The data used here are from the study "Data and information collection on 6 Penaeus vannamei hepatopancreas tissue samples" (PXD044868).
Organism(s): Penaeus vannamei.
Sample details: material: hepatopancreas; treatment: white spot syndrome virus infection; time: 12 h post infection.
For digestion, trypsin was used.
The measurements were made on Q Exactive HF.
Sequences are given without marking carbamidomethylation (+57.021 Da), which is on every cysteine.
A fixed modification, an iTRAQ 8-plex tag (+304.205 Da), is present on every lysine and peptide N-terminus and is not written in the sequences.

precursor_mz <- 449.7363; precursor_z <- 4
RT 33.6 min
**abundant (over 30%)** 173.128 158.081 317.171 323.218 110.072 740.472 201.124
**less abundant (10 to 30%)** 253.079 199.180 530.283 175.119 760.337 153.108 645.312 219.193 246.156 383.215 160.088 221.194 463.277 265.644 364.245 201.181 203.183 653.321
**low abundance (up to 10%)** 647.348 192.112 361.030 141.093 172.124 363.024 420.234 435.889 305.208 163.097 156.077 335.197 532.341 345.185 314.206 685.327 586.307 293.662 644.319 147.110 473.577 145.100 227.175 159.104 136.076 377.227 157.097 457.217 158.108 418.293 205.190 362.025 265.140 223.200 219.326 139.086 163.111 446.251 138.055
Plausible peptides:
* SLIISAM(ox)DDFHAR (very strong)
Modified residues: oxidation on M7; Elemental formula: C71[13C]7H126N21[15N]O24S; Matched intensity: 22%; Backbone bonds with an ion: 6 of 12; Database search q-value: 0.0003; Order taken from the database: S1-M7
Peak identities:
immonium H 110.072
y1 175.119
y3²⁺ 192.112
y2 246.156
y4²⁺ 265.644
int(IIS) 314.206
a1 364.245
y3 383.215
y4 530.283
y5 645.312
y6 760.337